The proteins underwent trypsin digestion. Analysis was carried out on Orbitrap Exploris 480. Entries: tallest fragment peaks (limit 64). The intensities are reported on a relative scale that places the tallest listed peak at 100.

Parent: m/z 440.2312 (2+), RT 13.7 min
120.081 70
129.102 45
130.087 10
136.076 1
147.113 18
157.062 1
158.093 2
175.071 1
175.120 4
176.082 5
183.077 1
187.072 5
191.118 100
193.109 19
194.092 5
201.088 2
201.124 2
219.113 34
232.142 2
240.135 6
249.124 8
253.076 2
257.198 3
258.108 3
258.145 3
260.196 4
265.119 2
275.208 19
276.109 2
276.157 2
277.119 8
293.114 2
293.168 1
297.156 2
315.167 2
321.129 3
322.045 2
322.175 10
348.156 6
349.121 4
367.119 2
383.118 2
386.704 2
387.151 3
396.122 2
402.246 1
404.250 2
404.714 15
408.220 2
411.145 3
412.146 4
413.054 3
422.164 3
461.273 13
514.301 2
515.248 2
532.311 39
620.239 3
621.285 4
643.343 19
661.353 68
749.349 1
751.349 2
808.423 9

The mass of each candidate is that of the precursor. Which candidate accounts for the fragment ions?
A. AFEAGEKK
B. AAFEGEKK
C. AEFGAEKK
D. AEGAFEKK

A; AFEAGEKK.

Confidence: high, 99%
Fragment assignments: 120.08 immonium F; 129.10 y1-H2O; 130.09 y1-NH3; 147.11 y1; 183.08 internal EA-H2O; 187.07 internal GE; 191.12 a2; 201.09 internal EA; 219.11 b2; 249.12 internal FE-CO; 257.20 y2-H2O; 258.11 internal EAG; 258.15 y5-NH3^2+; 275.21 y2; 277.12 internal FE; 297.16 internal GEK-H2O; 315.17 internal GEK; 322.18 y6-H2O^2+; 348.16 b3; 387.15 internal EAGE; 404.25 y3; 404.71 y7^2+; 461.27 y4; 514.30 y5-H2O; 532.31 y5; 643.34 y6-H2O; 661.35 y6; 808.42 y7